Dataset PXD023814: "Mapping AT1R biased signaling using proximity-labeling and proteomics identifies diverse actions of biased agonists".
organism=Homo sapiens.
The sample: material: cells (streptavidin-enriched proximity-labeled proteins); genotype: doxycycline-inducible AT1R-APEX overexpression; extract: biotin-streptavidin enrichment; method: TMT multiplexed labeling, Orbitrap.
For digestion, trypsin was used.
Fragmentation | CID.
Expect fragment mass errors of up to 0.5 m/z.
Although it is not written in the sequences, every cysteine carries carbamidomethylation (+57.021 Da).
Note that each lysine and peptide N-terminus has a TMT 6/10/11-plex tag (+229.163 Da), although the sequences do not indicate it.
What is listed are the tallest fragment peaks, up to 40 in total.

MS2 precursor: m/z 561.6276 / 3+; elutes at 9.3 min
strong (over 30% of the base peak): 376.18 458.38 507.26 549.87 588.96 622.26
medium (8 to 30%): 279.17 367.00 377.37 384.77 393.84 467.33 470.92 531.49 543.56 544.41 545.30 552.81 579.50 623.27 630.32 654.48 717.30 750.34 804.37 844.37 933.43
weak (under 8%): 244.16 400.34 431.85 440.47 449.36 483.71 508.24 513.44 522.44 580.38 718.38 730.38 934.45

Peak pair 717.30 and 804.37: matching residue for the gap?
The gap comes to 87.07. The residue that fits is serine (S), residue mass 87.03.

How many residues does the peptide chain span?
Length: 11 residues.

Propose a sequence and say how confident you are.
#1 AVTESSEQDMK [very strong]

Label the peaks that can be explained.
376.18 = y1, 377.37 = y1 iso1, 393.84 = b6-H2O(2+), 400.34 = b2, 440.47 = y5(2+), 458.38 = b7-H2O(2+), 467.33 = b7(2+), 483.71 = y6(2+), 507.26 = y2, 508.24 = y2 iso1, 522.44 = b8-H2O(2+), 531.49 = b8(2+), 588.96 = b9(2+), 622.26 = y3, 623.27 = y3 iso1, 630.32 = b4, 654.48 = b10(2+), 717.30 = b5, 718.38 = b5 iso1, 750.34 = y4, 804.37 = b6, 933.43 = b7, 934.45 = b7 iso1

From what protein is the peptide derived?
EH domain-binding protein 1 (EHBP1, Q8NDI1), residues 972 to 982.

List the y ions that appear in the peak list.
y1, y2, y3, y4, y5 and y6.

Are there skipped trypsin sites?
Zero.

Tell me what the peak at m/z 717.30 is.
The peak at m/z 717.30 is b5: the first 5 residues (AVTES), charge 1+.